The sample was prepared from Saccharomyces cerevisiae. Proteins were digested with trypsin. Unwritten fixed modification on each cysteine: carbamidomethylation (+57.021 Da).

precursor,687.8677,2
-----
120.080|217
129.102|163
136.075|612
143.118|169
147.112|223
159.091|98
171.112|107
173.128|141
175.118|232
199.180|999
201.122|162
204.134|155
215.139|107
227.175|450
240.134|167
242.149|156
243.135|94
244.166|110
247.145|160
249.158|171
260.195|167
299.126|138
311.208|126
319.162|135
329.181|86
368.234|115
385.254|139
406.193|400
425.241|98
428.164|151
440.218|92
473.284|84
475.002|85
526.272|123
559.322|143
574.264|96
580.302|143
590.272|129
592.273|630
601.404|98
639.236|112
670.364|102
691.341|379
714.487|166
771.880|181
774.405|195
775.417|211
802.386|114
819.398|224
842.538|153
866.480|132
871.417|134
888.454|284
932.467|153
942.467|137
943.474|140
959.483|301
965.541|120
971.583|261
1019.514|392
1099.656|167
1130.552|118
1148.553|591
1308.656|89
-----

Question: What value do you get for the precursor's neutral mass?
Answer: Subtract 1.00728 from the m/z and multiply the result by 2: 1373.721 Da.

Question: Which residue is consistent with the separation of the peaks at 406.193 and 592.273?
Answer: A residue mass of 186.079, that of tryptophan (W), matches the observed gap of 186.080.

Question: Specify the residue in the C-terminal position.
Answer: K = lysine.

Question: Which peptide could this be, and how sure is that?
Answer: LLESLQVWSDGK (99%)

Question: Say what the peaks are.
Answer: 147.11 is y1, 204.13 is y2, 319.16 is y3, 406.19 is y4, 592.27 is y5, 691.34 is y6, 819.40 is y7, 1019.51 is y9, 1148.55 is y10, 227.18 is b2, 129.10 is y1-H2O, 574.26 is y5-H2O, 1130.55 is y10-H2O, 425.24 is b4-H2O, 199.18 is a2, 173.13 is int. SL-CO, 201.12 is int. SL, 215.14 is int. LE-CO, 242.15 is int. LQ, 243.14 is int. LE, 329.18 is int. SLQ, 159.09 is imm W